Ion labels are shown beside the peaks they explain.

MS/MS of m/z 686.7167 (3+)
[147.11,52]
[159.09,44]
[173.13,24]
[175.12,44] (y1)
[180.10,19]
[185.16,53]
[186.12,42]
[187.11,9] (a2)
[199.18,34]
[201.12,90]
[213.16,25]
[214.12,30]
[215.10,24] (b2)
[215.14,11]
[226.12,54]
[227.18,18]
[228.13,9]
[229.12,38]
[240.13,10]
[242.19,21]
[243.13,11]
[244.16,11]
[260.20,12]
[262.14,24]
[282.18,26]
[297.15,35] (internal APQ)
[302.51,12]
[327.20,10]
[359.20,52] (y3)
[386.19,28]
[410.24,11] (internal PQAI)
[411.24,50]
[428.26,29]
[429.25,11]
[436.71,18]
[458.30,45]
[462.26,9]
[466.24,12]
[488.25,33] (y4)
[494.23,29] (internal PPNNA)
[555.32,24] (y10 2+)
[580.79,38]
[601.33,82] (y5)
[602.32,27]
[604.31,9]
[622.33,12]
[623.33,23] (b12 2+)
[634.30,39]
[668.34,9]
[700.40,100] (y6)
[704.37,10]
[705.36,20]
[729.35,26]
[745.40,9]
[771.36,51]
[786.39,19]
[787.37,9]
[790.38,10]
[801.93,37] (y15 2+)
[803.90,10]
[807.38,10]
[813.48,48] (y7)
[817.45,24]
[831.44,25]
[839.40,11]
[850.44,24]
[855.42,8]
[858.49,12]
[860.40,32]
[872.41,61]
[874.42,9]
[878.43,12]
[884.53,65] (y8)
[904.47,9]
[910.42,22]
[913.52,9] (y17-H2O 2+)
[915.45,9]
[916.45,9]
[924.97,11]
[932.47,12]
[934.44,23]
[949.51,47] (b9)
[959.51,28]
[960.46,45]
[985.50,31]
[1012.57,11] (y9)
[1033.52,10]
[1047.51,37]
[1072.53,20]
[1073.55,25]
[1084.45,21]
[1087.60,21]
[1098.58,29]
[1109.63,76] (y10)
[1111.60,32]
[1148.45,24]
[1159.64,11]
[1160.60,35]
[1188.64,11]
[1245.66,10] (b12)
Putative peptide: VDLKPPNNAPQAIVIEPSR
Confidence in the match: 0.99
Close rivals: none
Modified residues: none
Monoisotopic mass: 2057.1269 Da
Mass error: +0.6 ppm
Intensity explained: 29%
Protein match: ATP-dependent RNA helicase (100122509, A0A7M7H922)
Location: 280-298
Organism: Nasonia vitripennis
Order not fixed by the main ion series: V1-D2, L3-K4, P5-A9, P17-S18
Probable second peptide in the scan: DLEKDQMVLLTHGDSIDK, charge 3, m/z 686.34; its peaks: 147.11: y1, 229.12: b2, 262.14: y2, 462.26: y4, 634.30: y6, 771.36: y7, 872.41: y8, 985.50: y9, 1072.53: b9, 1098.58: y10

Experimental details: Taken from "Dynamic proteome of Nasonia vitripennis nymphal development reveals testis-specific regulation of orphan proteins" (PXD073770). Sample: Nasonia vitripennis. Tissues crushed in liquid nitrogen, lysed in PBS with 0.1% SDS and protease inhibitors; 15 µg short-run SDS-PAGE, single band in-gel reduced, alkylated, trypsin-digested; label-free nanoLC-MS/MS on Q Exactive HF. Cleavage enzyme: trypsin. What were the spectra measured on? Q Exactive HF.